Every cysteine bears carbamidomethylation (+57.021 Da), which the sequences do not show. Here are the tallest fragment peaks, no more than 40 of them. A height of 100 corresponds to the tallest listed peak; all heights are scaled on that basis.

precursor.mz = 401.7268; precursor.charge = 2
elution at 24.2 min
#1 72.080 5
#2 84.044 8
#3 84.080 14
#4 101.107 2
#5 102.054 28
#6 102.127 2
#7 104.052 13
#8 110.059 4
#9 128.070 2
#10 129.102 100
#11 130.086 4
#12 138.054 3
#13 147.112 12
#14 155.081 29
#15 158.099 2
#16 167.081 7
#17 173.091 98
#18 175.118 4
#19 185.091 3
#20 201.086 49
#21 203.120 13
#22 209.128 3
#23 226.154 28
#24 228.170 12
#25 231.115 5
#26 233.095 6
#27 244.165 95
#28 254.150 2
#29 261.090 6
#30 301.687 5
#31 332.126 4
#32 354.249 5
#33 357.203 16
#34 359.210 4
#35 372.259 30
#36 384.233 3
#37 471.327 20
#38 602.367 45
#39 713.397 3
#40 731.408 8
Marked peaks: 72.080 (imm(V)), 84.044 (imm(E-H2O)), 84.080 (imm(K-NH3)), 101.107 (imm(K)), 102.054 (imm(E)), 104.052 (imm(M)), 129.102 (y1-H2O), 130.086 (y1-NH3), 147.112 (y1), 173.091 (a2), 201.086 (b2), 203.120 (int. MV-CO), 226.154 (y2-H2O), 228.170 (int. VK), 231.115 (int. MV), 233.095 (int. EM-CO), 244.165 (y2), 261.090 (int. EM), 301.687 (y5++), 332.126 (b3), 354.249 (y3-H2O), 357.203 (y6-H2O++), 359.210 (int. MVK), 372.259 (y3), 471.327 (y4), 602.367 (y5), 713.397 (y6-H2O), 731.408 (y6)
Putative IDs:
1. AEMVKPK (confidence 0.99)
Formula: C35H63N9O10S
Monoisotopic mass: 801.4419 Da
Intensity explained: 91%
Backbone bonds with an ion: 6 of 6
Order not shown by the fragments: none

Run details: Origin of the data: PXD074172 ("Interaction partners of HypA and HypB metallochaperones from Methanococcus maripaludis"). This one is from Methanococcus maripaludis. The study identifies proteins that interact with the nickel metallochaperones HypA and HypB in the methanogen Methanococcus maripaludis. Strep-tagged HypA or HypB was overexpressed in M. maripaludis and affinity purified, and co-purifying proteins were identified by LC-MS/MS. Recorded for this sample: material: Strep-Tactin affinity-purified protein complexes. Cleaved with trypsin. The instrument used was Orbitrap Fusion Lumos.